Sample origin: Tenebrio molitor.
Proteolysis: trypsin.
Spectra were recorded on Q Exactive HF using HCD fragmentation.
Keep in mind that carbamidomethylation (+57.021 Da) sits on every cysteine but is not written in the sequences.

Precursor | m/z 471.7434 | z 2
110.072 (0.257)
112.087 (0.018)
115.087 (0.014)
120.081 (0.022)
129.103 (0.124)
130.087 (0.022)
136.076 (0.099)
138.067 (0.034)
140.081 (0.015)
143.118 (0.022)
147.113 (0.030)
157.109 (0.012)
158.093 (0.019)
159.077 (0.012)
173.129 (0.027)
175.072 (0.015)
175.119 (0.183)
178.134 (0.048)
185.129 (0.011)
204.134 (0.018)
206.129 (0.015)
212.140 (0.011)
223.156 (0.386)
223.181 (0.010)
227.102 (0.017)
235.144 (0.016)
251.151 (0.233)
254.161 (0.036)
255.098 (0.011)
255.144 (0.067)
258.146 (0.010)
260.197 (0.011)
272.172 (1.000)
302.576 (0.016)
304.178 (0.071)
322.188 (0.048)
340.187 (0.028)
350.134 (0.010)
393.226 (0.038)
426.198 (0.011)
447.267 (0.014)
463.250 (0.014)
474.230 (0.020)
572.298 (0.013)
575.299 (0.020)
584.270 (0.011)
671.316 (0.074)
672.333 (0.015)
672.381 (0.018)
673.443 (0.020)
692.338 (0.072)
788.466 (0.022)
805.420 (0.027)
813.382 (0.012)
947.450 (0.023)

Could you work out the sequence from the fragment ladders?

Neutral precursor mass: 941.472 Da, from m/z 471.7434 at charge 2+.

y ions read from the C-terminal end; the starting point is water plus a proton (19.018):
y1 175.119: +156.101 = R
y2 272.172: +97.053 = P
y(n) 692.338: +420.166 = an unread stretch
y(n) 805.420: +113.082 = L/I
Delta mass, final y ion to intact peptide (MH+): 137.06 = H

In the b series, reading runs from the N-terminus and begins at a proton (1.007):
b2 251.151: +250.144 = a gap that may be H + L/I (this step gives no order)
b3 322.188: +71.037 = A
b4 393.226: +71.038 = A
b6 671.316: +278.090 = a gap that may be D + Y, or F + M, or M + M(+15.99) (this step gives no order)
From the last b ion to the whole peptide (MH+, less water): 253.15 = a gap that may be P + R (this step gives no order)

These steps get as far as HLAA<278.090>PR, leaving the gaps open. Leu and Ile weigh the same, so both are written L.

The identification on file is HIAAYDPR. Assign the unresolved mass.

278.090 Da is YD, whose residues add up to 278.090.
The whole peptide comes to 941.472 Da, against 941.472 measured.

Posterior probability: 99%
Assignments: 272.17: y2 | 223.16: a2 | 110.07: imm H | 251.15: b2 | 175.12: y1 | 136.08: imm Y | 671.32: b6 | 692.34: y6 | 304.18: b3-18 | 255.14: y2-17 | 322.19: b3 | 393.23: b4 | 254.16: y2-18 | 805.42: y7 | 158.09: y1-17 | 112.09: imm R-17 | 157.11: y1-18 | 185.13: internal-IA | 350.13: internal-AYD